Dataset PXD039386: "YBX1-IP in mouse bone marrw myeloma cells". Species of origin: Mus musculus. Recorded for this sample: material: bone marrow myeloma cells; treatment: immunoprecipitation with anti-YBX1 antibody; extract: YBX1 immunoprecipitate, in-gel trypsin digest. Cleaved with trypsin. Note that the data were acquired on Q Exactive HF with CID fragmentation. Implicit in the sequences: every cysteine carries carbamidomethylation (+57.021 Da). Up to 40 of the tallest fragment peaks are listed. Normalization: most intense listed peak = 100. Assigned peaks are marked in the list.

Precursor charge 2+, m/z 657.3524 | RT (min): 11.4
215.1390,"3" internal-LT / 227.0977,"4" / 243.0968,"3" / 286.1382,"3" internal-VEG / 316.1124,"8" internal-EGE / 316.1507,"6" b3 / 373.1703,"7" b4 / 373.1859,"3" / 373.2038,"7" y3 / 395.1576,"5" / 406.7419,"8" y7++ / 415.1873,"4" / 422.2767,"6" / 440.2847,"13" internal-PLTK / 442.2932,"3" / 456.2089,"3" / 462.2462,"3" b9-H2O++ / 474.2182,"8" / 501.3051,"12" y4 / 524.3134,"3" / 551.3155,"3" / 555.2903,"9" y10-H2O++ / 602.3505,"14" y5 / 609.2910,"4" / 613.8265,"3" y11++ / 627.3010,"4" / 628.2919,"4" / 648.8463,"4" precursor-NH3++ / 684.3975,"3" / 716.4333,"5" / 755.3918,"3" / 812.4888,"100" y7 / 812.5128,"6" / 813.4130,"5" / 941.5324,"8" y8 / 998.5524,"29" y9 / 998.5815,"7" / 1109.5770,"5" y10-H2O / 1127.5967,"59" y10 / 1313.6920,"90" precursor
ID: SVEGEPLTKPEK (confidence 99%)
Calculated mass: 1312.6874 Da | Error: +2.1 ppm | Intensity explained: 82% | Backbone bonds with an ion: 8 of 11 | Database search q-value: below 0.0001 | Precursor neutral mass: 1312.690 Da